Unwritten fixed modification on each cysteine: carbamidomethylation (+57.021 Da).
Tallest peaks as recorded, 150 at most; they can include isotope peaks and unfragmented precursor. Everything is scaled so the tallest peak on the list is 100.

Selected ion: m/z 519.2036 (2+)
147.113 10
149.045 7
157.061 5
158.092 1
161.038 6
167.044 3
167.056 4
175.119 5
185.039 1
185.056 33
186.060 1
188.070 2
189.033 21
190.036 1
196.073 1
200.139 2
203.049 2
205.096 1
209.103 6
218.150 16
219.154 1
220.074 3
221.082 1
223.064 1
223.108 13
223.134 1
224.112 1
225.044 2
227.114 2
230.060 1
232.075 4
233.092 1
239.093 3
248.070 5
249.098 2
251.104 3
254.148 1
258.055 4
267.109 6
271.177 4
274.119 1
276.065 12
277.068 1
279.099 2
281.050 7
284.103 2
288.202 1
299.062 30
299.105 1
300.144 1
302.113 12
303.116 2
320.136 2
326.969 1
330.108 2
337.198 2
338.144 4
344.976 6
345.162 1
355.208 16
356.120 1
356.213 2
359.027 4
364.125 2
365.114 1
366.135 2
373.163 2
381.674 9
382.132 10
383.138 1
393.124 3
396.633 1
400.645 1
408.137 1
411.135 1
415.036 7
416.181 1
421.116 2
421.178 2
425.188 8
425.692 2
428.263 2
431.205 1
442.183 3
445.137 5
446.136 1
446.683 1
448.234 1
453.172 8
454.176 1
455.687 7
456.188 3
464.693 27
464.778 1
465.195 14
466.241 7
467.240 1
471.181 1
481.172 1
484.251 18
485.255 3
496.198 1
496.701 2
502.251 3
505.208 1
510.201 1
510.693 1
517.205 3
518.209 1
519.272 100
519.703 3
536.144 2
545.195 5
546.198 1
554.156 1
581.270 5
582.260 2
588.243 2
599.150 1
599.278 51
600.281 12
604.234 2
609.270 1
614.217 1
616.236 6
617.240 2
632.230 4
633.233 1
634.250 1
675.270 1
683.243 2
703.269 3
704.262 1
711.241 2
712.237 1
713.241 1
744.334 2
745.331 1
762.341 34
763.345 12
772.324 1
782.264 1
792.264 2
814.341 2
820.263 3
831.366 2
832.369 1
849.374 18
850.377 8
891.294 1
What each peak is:
147.11 y1
218.15 y2
355.21 y3
484.25 y4
599.28 y5
300.14 y5++
762.34 y6
381.67 y6++
849.37 y7
425.19 y7++
189.03 b1
276.07 b2
554.16 b4
820.26 b6
891.29 b7
200.14 y2-H2O
337.20 y3-H2O
466.24 y4-H2O
581.27 y5-H2O
744.33 y6-H2O
373.16 y6-NH3++
831.37 y7-H2O
416.18 y7-H2O++
258.06 b2-H2O
421.12 b3-H2O
536.14 b4-H2O
161.04 a1
248.07 a2
411.14 a3
792.26 a6
510.20 precursor-H2O++
510.69 precursor-NH3++
209.10 int. HA
223.11 int. SY-CO
233.09 int. SY-H2O
249.10 int. EH-H2O
251.10 int. SY
267.11 int. EH
279.10 int. YD
320.14 int. EHA-H2O
338.14 int. EHA
408.14 int. YDE
453.17 int. DEHA
545.20 int. YDEH
190.04 b1 13C
219.15 y2 13C
224.11 int. SY-CO 13C
277.07 b2 13C
356.21 y3 13C
425.69 y7++ 13C
454.18 int. DEHA 13C
467.24 y4-H2O 13C
485.26 y4 13C
546.20 int. YDEH 13C
600.28 y5 13C
745.33 y6-H2O 13C
763.35 y6 13C
832.37 y7-H2O 13C
850.38 y7 13C
Ranked matches:
  (fo)-CSYDEHAK (90%)
Modified residues: formylation on the N-terminus
Bond coverage: 7 of 7
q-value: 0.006
Protein: Albumin (Alb, P07724)
Location: 58-65

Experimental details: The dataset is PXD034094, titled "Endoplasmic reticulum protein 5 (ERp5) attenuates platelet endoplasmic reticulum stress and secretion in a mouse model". The analysed material came from Mus musculus. Conditions of this sample: genotype: wild type; material: platelet releasate; treatment: thrombin 0.5 U/ml; time: 5 min; sex: male. Protein cleavage by trypsin. How were the spectra acquired? On Q Exactive HF, using HCD.